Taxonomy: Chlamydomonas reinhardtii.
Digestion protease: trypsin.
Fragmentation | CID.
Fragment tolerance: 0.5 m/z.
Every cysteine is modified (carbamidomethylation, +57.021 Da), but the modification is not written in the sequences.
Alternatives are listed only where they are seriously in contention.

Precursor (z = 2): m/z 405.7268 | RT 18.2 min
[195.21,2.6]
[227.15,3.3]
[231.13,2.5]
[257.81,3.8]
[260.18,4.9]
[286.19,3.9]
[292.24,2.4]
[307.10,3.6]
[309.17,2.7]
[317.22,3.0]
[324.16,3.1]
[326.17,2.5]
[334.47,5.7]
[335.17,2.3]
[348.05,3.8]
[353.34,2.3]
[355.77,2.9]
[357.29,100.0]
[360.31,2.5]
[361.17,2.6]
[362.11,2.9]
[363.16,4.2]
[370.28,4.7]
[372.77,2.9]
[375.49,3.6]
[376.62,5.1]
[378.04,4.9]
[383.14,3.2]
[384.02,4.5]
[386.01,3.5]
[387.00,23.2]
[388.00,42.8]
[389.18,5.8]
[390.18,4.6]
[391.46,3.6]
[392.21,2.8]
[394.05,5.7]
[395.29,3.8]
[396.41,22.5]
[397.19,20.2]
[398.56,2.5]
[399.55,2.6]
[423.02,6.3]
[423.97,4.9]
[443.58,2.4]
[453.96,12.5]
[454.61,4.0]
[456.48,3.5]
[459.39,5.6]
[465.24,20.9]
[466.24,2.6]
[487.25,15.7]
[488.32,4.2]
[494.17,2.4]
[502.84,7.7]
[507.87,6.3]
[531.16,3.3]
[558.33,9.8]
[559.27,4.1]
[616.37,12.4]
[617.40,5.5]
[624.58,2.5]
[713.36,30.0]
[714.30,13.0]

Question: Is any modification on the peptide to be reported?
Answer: No, nothing to report.

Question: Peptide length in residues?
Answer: Number of residues: 8.

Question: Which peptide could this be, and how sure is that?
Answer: PPEVAAAR (98%)

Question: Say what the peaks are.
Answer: 317.22: y3; 388.00: y4; 487.25: y5; 616.37: y6; 713.36: y7; 357.29: y7^2; 324.16: b3; 494.17: b5; 389.18: y4+i; 488.32: y5+i; 617.40: y6+i; 714.30: y7+i

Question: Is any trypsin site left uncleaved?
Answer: None were missed.